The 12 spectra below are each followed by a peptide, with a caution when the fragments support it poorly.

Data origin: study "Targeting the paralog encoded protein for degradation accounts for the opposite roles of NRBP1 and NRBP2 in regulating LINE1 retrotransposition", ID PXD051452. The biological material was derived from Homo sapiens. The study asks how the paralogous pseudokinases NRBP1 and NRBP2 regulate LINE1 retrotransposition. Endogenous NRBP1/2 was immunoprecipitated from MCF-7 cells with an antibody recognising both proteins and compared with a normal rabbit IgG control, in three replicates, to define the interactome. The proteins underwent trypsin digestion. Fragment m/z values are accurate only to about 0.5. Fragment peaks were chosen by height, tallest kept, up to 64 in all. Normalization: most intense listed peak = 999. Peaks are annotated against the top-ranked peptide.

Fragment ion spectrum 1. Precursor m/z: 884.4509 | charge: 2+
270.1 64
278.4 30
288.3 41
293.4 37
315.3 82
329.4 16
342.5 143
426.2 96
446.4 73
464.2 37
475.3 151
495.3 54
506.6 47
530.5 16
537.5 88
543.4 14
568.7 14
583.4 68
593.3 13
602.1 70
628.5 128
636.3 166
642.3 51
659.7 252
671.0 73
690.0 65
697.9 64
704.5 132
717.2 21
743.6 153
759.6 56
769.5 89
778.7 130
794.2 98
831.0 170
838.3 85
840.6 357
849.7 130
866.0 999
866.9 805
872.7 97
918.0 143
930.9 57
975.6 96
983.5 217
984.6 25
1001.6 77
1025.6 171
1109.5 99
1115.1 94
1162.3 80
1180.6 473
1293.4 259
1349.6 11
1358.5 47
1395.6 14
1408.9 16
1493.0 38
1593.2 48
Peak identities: none
Candidate: no reliable match
Measured neutral mass: 1766.887 Da

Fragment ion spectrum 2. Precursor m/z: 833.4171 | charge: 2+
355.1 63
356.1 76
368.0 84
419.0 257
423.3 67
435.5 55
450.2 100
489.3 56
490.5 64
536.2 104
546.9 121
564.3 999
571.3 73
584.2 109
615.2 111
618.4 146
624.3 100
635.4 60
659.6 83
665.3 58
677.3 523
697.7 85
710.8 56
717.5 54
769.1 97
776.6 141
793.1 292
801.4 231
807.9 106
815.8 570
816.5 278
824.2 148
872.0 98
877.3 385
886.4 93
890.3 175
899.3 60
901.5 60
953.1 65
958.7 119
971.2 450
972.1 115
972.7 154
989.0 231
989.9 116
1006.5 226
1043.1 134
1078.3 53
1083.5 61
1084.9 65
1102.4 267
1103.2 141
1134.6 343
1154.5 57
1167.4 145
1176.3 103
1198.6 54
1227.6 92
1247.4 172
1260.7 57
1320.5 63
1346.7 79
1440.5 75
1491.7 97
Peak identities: 450.2 = y3 +QM(ox)R | 564.3 = y4 +N | 677.3 = y5 +L | 776.6 = y6 +V | 877.3 = y7 +T | 1006.5 = y8 +E | 1134.6 = y10 +GA | 1247.4 = y11 +L | 624.3 = y11^2+ | 1346.7 = y12 +V | 419.0 = b3 +(ac)-YNV | 890.3 = b8 | 1102.4 = b10 +VL | 1491.7 = b13 +NQM(ox) | 571.3 = b5-18 | 1198.6 = b11-18 | 824.2 = precursor-18^2+ | 1103.2 = b10 isotope
Candidate: (ac)-YNVLGAETVLNQM(ox)R (confidence 0.85)
Measured neutral mass: 1664.820 Da

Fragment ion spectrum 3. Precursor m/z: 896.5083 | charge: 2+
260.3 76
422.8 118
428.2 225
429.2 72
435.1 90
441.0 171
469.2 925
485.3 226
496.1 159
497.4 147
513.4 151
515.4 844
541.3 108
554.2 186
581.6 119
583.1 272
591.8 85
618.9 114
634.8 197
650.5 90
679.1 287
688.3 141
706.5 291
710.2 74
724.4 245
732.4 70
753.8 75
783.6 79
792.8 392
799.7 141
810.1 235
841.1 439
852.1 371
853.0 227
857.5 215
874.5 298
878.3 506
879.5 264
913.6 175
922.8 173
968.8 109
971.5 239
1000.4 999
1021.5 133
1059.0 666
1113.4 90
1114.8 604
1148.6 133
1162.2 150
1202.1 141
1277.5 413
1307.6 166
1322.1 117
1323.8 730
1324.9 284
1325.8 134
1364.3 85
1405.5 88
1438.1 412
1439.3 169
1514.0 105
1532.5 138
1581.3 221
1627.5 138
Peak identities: 260.3 = y2 +LK | 428.2 = y4 +PA | 515.4 = y5 +S | 913.6 = y9 | 1000.4 = y10 +S | 1113.4 = y11 +L | 1323.8 = y13 +PL | 469.2 = b4 | 679.1 = b6 +PL | 1277.5 = b12 | 429.2 = y4 isotope | 1324.9 = y13 isotope
Candidate: LPE(me)DPLLSGLLDSPALK (confidence 0.70) or LPED(me)PLLSGLLDSPALK (confidence 0.15)
The doubt is over which residue is modified.
Measured neutral mass: 1791.002 Da

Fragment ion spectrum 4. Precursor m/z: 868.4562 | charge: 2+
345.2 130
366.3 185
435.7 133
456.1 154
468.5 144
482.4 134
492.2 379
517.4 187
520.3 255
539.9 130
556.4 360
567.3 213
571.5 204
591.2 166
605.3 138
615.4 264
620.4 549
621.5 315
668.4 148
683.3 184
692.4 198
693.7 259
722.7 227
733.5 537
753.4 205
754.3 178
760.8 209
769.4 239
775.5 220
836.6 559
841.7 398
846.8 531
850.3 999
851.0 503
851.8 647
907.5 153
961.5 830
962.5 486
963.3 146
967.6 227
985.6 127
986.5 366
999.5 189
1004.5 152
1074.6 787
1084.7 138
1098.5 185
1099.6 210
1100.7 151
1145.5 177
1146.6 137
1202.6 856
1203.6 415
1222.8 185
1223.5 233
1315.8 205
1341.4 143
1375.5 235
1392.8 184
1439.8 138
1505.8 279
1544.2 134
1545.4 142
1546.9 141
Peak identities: 345.2 = y3 +LGR | 492.2 = y4 +M(ox) | 620.4 = y5 +Q | 733.5 = y6 +L | 961.5 = y8 +DI | 1074.6 = y9 +L | 1145.5 = y10 +A | 1202.6 = y11 +G | 1315.8 = y12 +L | 591.2 = b5 | 775.5 = b7 +AL | 1098.5 = b10-18 | 962.5 = y8 isotope | 1146.6 = y10 isotope | 1203.6 = y11 isotope
Candidate: W(kyn)TELGALDILQM(ox)LGR (confidence 0.85)
Measured neutral mass: 1734.898 Da

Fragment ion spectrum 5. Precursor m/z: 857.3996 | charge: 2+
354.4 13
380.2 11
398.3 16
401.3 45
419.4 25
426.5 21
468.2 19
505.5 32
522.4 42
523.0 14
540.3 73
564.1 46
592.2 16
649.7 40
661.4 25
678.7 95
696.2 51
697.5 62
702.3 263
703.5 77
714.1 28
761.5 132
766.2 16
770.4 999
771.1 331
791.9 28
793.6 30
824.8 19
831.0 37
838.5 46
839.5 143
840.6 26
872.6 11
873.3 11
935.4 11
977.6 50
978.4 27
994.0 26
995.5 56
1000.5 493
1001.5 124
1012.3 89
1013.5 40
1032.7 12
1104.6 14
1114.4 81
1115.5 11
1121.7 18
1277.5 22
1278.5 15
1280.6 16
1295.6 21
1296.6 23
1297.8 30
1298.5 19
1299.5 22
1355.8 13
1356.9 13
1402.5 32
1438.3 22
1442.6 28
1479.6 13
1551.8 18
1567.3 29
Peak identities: 419.4 = y3 +E(me)EK | 702.3 = y6 +PSV | 1000.5 = y9 +PSN | 1114.4 = y10 +N | 649.7 = y12^2+ +PS | 678.7 = y13^2+ +G | 1442.6 = y14 +S | 770.4 = y15^2+ +P | 714.1 = b8 | 1012.3 = b11 +PSN | 1295.6 = b14 +PSV | 761.5 = y15-18^2+ | 696.2 = b8-18 | 995.5 = b11-17 | 1277.5 = b14-18 | 703.5 = y6 isotope | 1001.5 = y9 isotope | 1115.5 = y10 isotope
Candidate: SSPSGPSNPSNPSVE(me)EK (confidence 0.60) or SSPSGPSNPSNPSVEE(me)K (confidence 0.30)
The doubt is over which residue is modified.
Measured neutral mass: 1712.785 Da

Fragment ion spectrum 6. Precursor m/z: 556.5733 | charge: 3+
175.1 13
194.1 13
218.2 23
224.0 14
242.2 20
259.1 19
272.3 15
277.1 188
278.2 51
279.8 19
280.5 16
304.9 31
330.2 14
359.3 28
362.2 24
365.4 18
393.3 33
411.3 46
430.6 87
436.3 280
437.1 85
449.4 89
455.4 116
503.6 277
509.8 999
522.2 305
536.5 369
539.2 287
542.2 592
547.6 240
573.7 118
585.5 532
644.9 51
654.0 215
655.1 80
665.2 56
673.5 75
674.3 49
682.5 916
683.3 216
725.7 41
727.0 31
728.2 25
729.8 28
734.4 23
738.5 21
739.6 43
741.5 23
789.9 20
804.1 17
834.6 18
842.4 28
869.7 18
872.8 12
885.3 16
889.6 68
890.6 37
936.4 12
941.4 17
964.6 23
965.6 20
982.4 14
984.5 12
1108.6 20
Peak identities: 359.3 = y3 +PSR | 522.2 = y4 +Y | 585.5 = y10^2+ | 654.0 = y11^2+ +H | 436.3 = y11^3+ | 682.5 = y12^2+ +G | 509.8 = y13^3+ +Y | 362.2 = b3 +(+26)-DYG | 573.7 = b10^2+ | 734.4 = y6-18 | 644.9 = y11-18^2+ | 503.6 = y13-18^3+ | 277.1 = a2 | 430.6 = y11-18^3+ or y11-17^3+
Candidate: (+26)-DYGHSSSRDDYPSR (confidence 0.75)
Measured neutral mass: 1666.698 Da

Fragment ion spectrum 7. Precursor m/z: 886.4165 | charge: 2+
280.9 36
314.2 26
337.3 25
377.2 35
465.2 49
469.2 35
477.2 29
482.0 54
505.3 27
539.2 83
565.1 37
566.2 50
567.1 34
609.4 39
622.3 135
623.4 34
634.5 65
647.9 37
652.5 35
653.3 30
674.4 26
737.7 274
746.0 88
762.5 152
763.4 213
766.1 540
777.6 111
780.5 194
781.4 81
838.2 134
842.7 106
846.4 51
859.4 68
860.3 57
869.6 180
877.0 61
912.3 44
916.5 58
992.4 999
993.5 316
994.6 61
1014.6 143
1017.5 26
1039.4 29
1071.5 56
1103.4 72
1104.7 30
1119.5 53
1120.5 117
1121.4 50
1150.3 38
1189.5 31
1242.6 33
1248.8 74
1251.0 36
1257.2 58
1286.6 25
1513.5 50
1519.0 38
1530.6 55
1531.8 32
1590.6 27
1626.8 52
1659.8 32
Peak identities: 565.1 = y5 | 622.3 = y6 +G | 838.2 = y8 +SE | 992.4 = y10 +PG | 1120.5 = y11 +Q | 737.7 = y14^2+ +PQQ | 1530.6 = y15 +G | 766.1 = y15^2+ | 780.5 = b7 | 1103.4 = y11-17 | 762.5 = b7-18 | 763.4 = b7-17 | 859.4 = b8-18 | 916.5 = b9-18 | 1189.5 = b12-18 | 1286.6 = b13-18 | 623.4 = y6 isotope | 781.4 = b7 isotope | 993.5 = y10 isotope | 1121.4 = y11 isotope | 1531.8 = y15 isotope
Candidate: (ac)-AQGPQQQPGSEGPSYAK (confidence 0.80)
Measured neutral mass: 1770.818 Da

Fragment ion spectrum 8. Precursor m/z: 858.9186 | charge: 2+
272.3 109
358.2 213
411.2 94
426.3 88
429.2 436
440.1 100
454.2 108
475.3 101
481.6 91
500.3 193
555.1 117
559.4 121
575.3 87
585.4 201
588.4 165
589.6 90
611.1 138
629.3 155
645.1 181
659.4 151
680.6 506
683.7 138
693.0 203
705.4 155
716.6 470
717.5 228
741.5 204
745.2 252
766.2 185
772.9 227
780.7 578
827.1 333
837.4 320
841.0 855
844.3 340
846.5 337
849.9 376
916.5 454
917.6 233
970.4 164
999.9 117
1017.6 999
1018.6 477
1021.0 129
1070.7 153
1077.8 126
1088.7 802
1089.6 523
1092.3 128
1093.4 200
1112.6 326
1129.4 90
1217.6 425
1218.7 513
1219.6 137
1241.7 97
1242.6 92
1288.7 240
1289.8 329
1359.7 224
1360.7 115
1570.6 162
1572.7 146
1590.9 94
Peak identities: 475.3 = y4 | 588.4 = y5 +L | 659.4 = y6 +A | 716.6 = y7 +G | 916.5 = y9 +AE | 1017.6 = y10 +T | 1088.7 = y11 +A | 1217.6 = y12 +E | 1288.7 = y13 +A | 645.1 = y13^2+ | 1359.7 = y14 +A | 680.6 = y14^2+ | 745.2 = y15^2+ +E | 780.7 = y16^2+ +A | 358.2 = b3 +(ac)-DAE | 429.2 = b4 +A | 500.3 = b5 +A | 629.3 = b6 +E | 1129.4 = b12 | 1570.6 = b16 | 1070.7 = y11-18 | 411.2 = b4-18 | 849.9 = precursor-18^2+ | 717.5 = y7 isotope | 917.6 = y9 isotope | 1018.6 = y10 isotope | 1089.6 = y11 isotope | 1360.7 = y14 isotope
Candidate: (ac)-DAEAAEATAEGALKAEK (confidence 0.85)
Measured neutral mass: 1715.823 Da

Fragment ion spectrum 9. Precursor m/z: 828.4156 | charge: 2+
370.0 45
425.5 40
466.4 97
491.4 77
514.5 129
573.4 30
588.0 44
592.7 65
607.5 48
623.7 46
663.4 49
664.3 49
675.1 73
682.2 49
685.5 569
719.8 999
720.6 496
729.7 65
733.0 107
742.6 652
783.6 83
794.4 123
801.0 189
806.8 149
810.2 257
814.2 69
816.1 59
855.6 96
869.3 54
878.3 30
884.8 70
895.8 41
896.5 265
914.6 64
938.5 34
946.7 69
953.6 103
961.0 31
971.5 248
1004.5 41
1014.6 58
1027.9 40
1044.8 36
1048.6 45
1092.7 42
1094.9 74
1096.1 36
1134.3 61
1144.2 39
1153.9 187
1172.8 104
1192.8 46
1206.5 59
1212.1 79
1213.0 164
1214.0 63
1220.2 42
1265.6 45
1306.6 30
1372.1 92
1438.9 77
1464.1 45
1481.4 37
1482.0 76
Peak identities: 685.5 = y7 | 742.6 = y8 +G | 855.6 = y9 +L | 1172.8 = y12 +SET | 914.6 = b8 | 971.5 = b9 +G | 514.5 = y5-17 | 938.5 = y10-18 | 466.4 = b4-18 | 783.6 = b7-18 | 896.5 = b8-18 | 953.6 = b9-18
Candidate: (+26)-EQTVSETLGPGGEAVR (confidence 0.35)
Measured neutral mass: 1654.817 Da

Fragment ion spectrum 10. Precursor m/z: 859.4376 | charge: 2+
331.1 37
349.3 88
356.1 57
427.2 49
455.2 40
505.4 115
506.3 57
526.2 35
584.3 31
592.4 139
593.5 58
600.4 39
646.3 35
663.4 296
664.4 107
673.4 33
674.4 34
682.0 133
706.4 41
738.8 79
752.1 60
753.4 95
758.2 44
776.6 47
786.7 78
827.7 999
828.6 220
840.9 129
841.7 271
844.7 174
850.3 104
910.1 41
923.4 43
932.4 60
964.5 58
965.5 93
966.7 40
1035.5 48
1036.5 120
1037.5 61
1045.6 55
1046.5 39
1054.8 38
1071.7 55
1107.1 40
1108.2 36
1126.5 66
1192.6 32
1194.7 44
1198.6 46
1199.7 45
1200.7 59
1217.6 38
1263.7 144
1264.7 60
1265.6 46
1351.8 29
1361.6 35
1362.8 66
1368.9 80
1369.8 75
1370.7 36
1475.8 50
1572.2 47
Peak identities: 674.4 = y5 | 1045.6 = y8 +LEE | 1192.6 = y9 +M(ox) | 1263.7 = y10 +A | 1362.8 = y11 +V | 682.0 = y11^2+ | 1475.8 = y12 +L | 356.1 = b3 +(+26)-SEL | 455.2 = b4 +V | 526.2 = b5 +A | 673.4 = b6 +M(ox) | 427.2 = a4 | 850.3 = precursor-18^2+ | 1046.5 = y8 isotope | 1264.7 = y10 isotope
Candidate: (+26)-SELVAM(ox)LEEEELRK (confidence 0.40)
Measured neutral mass: 1716.861 Da

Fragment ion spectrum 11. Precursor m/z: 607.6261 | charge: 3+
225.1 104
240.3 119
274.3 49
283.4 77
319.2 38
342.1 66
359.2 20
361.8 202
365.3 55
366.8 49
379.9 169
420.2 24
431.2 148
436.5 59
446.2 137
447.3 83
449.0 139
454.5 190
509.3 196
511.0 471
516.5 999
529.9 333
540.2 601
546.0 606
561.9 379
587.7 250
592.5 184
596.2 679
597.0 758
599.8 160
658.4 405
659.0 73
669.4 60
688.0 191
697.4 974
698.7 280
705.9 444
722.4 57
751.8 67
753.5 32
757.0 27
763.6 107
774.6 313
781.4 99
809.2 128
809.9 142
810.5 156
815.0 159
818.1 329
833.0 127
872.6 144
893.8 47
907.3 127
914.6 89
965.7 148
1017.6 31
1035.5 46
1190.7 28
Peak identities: 446.2 = y3 +E(me)QR | 658.4 = y5 +PD | 914.6 = y7 +QK | 705.9 = y12^2+ | 774.6 = y13^2+ +H | 818.1 = y14^2+ +S | 546.0 = y14^3+ | 274.3 = b3 +SVS | 669.4 = b7 | 907.3 = b9 +HT | 454.5 = b9^2+ | 1035.5 = b10 +Q | 509.3 = b10-18^2+ | 815.0 = b15-18^2+
Candidate: SVSHGSNHTQKPDE(me)QR (confidence 0.85)
Measured neutral mass: 1819.856 Da

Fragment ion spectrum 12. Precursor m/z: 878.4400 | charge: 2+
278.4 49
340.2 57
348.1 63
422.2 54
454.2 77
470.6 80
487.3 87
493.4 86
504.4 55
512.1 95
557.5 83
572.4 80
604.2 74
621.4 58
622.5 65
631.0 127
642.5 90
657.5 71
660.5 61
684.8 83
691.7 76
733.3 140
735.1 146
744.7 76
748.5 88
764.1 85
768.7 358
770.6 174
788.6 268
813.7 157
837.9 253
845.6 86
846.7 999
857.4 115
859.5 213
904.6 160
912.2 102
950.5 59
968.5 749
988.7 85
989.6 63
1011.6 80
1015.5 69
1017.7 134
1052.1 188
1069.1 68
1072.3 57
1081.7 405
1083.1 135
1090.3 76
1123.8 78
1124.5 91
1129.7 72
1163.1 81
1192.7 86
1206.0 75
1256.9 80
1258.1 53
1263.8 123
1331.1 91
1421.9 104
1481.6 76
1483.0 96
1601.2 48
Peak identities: 422.2 = y3 +M(ox)QK | 493.4 = y4 +A | 621.4 = y5 +Q | 768.7 = y6 +F | 968.5 = y8 +SL | 1081.7 = y9 +I | 748.5 = y13^2+ | 788.6 = b7 | 988.7 = b9 +SL | 1263.8 = b11 +FQ | 1192.7 = y10-17 | 660.5 = y11-18^2+ | 657.5 = b6-18 | 770.6 = b7-18 | 989.6 = b9 isotope
Candidate: PYTGQQISLFQAM(ox)QK (confidence 0.99)
Measured neutral mass: 1754.865 Da